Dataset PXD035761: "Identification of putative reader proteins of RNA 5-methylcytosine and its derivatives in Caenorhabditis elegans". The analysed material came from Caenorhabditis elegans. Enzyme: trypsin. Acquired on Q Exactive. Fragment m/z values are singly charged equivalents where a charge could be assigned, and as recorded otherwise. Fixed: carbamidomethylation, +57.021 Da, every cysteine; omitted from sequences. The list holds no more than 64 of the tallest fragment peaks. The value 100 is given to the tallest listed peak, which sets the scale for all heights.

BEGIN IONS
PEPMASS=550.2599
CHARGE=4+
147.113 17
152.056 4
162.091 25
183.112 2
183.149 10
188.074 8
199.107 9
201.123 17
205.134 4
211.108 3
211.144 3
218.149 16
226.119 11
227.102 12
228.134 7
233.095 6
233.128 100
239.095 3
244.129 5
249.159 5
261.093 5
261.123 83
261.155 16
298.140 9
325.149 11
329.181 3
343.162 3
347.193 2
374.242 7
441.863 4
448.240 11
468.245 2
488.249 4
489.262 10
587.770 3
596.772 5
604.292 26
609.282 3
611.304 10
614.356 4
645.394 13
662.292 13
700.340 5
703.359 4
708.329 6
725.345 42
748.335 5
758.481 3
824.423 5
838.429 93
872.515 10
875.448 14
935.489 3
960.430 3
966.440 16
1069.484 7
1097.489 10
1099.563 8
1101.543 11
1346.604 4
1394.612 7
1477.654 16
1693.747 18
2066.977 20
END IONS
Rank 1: MEELWRDHPEATVDDLNK (prob. 0.99)
Modifications: none; Chemical formula: C94H144N26O33S; Intensity explained: 26%; Bond coverage: 12 of 17; Protein's organism: Caenorhabditis elegans; Precursor neutral mass: 2197.010 Da; Order not fixed by the main ion series: E3-D7, P9-E10
Peaks accounted for: 147.113 -> y1, 233.095 -> a2, 244.129 -> y2-NH3, 261.093 -> b2, 261.155 -> y2, 298.140 -> internal PEA, 343.162 -> internal DLN, 374.242 -> y3, 441.863 -> b10^3, 489.262 -> y4, 604.292 -> y5, 662.292 -> b10^2, 703.359 -> y6, 748.335 -> b12^2, 875.448 -> y8, 960.430 -> b7, 1069.484 -> a8, 1097.489 -> b8, 1101.543 -> y10, 1394.612 -> b11, 1477.654 -> b12-H2O, 2066.977 -> y17